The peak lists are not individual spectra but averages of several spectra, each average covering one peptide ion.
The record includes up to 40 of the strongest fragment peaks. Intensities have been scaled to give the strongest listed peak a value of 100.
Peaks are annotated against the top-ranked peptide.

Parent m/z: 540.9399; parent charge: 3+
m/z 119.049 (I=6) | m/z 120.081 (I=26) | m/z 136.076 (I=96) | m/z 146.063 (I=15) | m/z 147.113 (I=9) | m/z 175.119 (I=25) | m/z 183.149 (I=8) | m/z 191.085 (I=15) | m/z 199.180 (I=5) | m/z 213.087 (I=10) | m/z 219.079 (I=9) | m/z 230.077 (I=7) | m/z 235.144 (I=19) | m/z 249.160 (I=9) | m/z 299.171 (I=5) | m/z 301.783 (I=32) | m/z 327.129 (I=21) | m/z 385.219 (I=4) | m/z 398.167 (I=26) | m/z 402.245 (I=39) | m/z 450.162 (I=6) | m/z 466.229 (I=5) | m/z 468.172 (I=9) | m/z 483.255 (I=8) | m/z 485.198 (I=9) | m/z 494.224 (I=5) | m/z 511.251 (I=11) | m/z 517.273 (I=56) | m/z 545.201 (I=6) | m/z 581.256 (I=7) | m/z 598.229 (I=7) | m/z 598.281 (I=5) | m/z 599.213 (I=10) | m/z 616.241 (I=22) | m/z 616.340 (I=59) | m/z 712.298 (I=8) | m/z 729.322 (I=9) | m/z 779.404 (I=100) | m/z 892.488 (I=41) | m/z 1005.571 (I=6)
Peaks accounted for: [(779.404, "y6"), (136.076, "imm. Y"), (616.340, "y5"), (517.273, "y4"), (892.488, "y7"), (402.245, "y3"), (398.167, "int. PDNA"), (175.119, "y1"), (616.241, "b6"), (327.129, "int. PDN"), (191.085, "a2"), (511.251, "int. PDNAL"), (599.213, "b6-NH3"), (213.087, "int. PD"), (729.322, "b7"), (219.079, "b2"), (712.298, "b7-NH3"), (598.229, "b6-H2O"), (230.077, "int. DN"), (545.201, "b5"), (1005.571, "y8"), (299.171, "int. NAL"), (385.219, "y3-NH3")]
Candidate: MSPDNALIYVDNIR 99%
Molecular formula: C70H113N19O23S; Bond coverage: 9 of 13; Order not shown by the fragments: M1-S2, P3-N5, N12-I13

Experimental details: This sample is of Escherichia coli origin. Fragmentation | HCD.